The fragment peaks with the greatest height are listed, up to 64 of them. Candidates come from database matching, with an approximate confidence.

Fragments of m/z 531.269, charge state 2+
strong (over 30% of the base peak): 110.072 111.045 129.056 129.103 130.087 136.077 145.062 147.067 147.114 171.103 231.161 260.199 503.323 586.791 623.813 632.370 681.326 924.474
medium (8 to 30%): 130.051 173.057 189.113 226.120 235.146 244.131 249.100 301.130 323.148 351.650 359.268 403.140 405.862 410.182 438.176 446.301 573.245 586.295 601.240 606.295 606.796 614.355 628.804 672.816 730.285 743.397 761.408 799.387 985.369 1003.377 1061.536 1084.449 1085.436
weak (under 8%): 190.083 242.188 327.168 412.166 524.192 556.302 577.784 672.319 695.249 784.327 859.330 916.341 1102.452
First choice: HYEEGSVIK
How sure: 0.99
Elemental formula: C47H72N12O16 | Theoretical neutral mass: 1060.5189 Da | Bond coverage: 8 of 8 | Protein's organism: Homo sapiens
What each peak is: immonium H (110.072) | y1-H2O (129.103) | y1-NH3 (130.087) | immonium Y (136.077) | y1 (147.114) | GSV-H2O internal (226.120) | y2-H2O (242.188) | GSV internal (244.131) | y2 (260.199) | b2 (301.130) | y3 (359.268) | b3-H2O (412.166) | y4 (446.301) | y5 (503.323) | y6-H2O (614.355) | y6 (632.370) | y7-H2O (743.397) | y7 (761.408) | b7-H2O (784.327) | y8 (924.474) | prec (1061.536)

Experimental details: The sample under study is from Homo sapiens. MS2 fragmentation method: HCD.